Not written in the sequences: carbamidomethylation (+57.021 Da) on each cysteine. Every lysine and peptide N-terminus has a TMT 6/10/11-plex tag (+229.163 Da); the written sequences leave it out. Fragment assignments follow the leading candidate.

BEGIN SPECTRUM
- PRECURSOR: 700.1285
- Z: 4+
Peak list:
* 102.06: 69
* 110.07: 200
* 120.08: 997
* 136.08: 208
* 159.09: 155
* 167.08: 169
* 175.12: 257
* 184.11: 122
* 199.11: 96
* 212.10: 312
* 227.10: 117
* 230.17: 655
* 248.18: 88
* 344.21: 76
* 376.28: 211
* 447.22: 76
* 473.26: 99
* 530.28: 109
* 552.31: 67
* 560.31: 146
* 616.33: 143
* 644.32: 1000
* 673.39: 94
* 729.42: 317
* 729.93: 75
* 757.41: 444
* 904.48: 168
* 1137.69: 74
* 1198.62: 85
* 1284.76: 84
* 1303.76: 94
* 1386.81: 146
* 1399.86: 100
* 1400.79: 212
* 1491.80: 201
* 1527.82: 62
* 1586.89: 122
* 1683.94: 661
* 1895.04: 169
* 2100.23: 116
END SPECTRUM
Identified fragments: 102.06 immonium E, 120.08 immonium F, 136.08 immonium Y, 175.12 y1, 184.11 internal-PN-CO, 199.11 internal-PE-CO, 212.10 internal-PN, 227.10 internal-PE, 230.17 cleaved tag, 344.21 b1, 473.26 b2, 530.28 b3, 552.31 y4, 616.33 a4, 644.32 b4, 729.42 a5, 757.41 b5, 904.48 b6, 1137.69 y7, 1284.76 y8
Candidates, best first: {"NEGNIFPNPEATFVKEITYR": "99%"}
PTMs: only the fixed ones
Calculated monoisotopic mass: 2796.4852 Da
Intensity explained: 63%
Cleavages seen: 10 of 19
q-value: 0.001
Protein: FACT complex subunit SPT16 (SUPT16H, Q9Y5B9)
Position in protein: 582-601
Stretches of unproven order: P7-T12, V14-E16, I17-Y19

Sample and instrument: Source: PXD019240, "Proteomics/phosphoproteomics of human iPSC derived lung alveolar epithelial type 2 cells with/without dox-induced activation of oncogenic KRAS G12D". Sample: Homo sapiens. Recorded for this sample: strain: iPSC line with NKX2-1 GFP and SFTPC tdTomato reporters; material: iPSC-derived alveolar epithelial type 2 cells; genotype: doxycycline-inducible KRAS G12D in AAVS1; extract: whole proteome; tmt mix: doxycycline vs vehicle. Digestion was done with trypsin. Instrument | Q Exactive HF-X. Fragment peaks have been charge-reduced to 1+ wherever their charge could be determined.